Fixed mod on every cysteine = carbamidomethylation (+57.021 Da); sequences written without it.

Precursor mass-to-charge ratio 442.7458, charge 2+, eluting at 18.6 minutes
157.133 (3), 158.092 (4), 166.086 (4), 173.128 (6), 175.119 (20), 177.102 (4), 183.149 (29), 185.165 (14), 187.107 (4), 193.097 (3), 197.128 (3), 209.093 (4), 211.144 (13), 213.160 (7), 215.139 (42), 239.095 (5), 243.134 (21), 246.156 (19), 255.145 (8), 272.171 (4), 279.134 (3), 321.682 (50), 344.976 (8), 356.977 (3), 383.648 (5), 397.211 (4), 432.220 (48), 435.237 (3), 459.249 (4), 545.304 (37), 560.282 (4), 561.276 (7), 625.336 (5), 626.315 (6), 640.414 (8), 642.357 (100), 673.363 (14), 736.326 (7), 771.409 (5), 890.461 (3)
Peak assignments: y1 at 175.119; y2 at 246.156; y4 at 432.220; y5 at 545.304; y6 at 642.357; y6++ at 321.682; b2 at 243.134; y1-NH3 at 158.092; y6-NH3 at 625.336; a2 at 215.139; int. PL-CO at 183.149; int. PL at 211.144; int. EPLG at 397.211
Proposed sequence: IEPLGEAR
Confidence in the match: confident, 99%
Alternative assignments: none close
PTMs: none; Elemental formula: C38H65N11O13; Calculated monoisotopic mass: 883.4763 Da; Explained intensity: 72%; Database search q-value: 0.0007

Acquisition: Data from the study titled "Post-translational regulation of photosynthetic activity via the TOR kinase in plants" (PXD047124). The sample under study is from Nicotiana benthamiana. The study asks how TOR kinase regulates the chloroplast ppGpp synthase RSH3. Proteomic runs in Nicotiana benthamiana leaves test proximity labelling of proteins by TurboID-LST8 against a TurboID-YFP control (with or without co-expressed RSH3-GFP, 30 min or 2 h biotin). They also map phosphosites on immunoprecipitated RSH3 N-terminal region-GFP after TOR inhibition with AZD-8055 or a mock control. Protein cleavage by trypsin. Instrument used: Q Exactive. Fragmentation used: HCD.